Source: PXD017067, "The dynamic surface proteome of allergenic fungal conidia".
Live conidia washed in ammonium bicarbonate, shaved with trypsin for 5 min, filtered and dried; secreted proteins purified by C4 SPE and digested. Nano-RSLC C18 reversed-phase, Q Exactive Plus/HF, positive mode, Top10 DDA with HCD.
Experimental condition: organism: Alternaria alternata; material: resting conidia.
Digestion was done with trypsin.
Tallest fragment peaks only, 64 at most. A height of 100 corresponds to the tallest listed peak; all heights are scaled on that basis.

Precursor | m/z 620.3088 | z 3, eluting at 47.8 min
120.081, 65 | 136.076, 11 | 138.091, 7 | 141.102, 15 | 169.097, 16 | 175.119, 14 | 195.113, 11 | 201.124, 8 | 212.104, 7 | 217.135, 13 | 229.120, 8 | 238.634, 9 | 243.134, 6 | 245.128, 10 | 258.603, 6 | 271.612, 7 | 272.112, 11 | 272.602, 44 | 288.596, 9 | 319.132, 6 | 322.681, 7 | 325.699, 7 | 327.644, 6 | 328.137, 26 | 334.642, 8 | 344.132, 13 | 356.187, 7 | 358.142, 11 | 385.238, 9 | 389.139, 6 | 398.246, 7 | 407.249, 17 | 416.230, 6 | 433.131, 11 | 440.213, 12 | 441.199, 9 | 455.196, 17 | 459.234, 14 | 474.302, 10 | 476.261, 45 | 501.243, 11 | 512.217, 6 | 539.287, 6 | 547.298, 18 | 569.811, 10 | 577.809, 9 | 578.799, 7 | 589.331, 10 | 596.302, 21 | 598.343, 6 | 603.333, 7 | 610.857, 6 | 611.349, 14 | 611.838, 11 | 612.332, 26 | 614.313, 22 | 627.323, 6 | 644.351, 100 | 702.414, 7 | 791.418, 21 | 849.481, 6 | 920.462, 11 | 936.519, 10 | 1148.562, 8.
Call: QTIDVGPPMEFPAPFGR
Match probability: 99%
Runners-up: none
Modifications: none | Formula: C85H127N21O24S | Precursor mass error: -2.0 ppm | Share of listed intensity explained: 57% | Bond coverage: 8 of 16 | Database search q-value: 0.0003 | Protein: ATP citrate synthase (AA0117_g249, A0A177DSJ7) | Measured neutral mass: 1857.905 Da | Order taken from the database: Q1-G6, P8-M9, P14-G16
What each peak is: 120.081 -> immonium F; 141.102 -> int PA-CO; 169.097 -> int PA; 175.119 -> y1; 195.113 -> int PP; 201.124 -> int ID-CO; 212.104 -> b2-H2O; 217.135 -> int FP-CO; 229.120 -> int ID; 238.634 -> y4 2+; 245.128 -> int FP; 322.681 -> y6 2+; 358.142 -> int PME; 440.213 -> b4-H2O; 441.199 -> b4-NH3; 455.196 -> int PPME; 459.234 -> y4-NH3; 476.261 -> y4; 539.287 -> b5-H2O; 547.298 -> y5; 596.302 -> b6-H2O; 614.313 -> b6; 627.323 -> y6-NH3; 644.351 -> y6; 791.418 -> y7; 920.462 -> y8; 1148.562 -> y10
Apparently also in the isolation window: DGMSFLDLSVR (2+), giving 474.302 -> y4; 589.331 -> y5; 702.414 -> y6; 849.481 -> y7; 936.519 -> y8